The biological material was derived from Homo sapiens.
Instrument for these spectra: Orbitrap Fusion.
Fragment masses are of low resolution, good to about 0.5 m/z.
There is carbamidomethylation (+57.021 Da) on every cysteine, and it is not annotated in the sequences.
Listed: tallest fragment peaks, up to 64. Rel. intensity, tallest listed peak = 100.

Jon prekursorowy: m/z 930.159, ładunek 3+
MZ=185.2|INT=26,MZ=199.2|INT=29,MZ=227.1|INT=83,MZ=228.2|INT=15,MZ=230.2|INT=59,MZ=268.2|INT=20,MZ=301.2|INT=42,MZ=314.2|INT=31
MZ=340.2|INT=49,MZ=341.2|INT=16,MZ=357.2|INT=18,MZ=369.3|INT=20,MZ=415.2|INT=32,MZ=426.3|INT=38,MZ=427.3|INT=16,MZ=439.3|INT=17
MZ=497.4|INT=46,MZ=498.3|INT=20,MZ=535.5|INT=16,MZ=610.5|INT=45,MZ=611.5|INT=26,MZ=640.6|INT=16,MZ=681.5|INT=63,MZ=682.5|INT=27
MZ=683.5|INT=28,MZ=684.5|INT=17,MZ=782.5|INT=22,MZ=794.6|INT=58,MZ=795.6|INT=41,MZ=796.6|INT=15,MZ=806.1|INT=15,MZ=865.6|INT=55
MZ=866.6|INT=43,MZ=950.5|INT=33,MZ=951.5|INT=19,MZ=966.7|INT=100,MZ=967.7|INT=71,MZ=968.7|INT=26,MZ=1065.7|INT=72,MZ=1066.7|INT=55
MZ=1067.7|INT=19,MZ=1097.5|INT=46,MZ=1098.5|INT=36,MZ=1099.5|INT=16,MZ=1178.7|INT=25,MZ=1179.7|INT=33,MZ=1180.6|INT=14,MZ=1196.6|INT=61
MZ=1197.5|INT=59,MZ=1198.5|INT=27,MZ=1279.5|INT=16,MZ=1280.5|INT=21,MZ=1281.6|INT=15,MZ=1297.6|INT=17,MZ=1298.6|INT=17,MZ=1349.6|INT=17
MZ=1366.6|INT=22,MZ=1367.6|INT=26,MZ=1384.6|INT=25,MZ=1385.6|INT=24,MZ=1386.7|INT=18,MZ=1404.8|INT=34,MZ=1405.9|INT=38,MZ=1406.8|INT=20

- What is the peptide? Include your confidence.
  NDANPETHAFVTSPEIVTALAIAGTLK[Label:13C(6)15N(2)] 0.99

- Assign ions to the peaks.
  966.7 [y10], 1065.7 [y11], 967.7 [y10 isotope], 681.5 [y7], 1196.6 [b11], 230.2 [b2], 794.6 [y8], 865.6 [y9], 1066.7 [y11 isotope], 497.4 [y5], 1097.5 [b10], 610.5 [y6], 301.2 [b3], 426.3 [y4], 1098.5 [b10 isotope], 1404.8 [y14], 950.5 [b9], 415.2 [b4], 682.5 [y7 isotope], 185.2 [y3²⁺], 1367.6 [b13-NH3], 1178.7 [y12], 1384.6 [b13], 1385.6 [b13 isotope], 1366.6 [b13-H2O], 1280.5 [b12-NH3 or y25²⁺], 369.3 [y3], 498.3 [y5 isotope], 268.2 [y2], 951.5 [b9 isotope], 1297.6 [b12], 1298.6 [b12 isotope], 806.1 [b15²⁺]

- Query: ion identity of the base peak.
  m/z 966.7 is due to y10, that is, the last 10 residues (TALAIAGTLK), charge 1+.

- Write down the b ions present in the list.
  b2, b3, b4, b9, b10, b11, b12, b13 and b15.

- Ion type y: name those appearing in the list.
  y2, y3, y4, y5, y6, y7, y8, y9, y10, y11, y12 and y14.

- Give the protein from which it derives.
  Aconitate hydratase, mitochondrial (ACO2, Q99798), residues 480 to 506.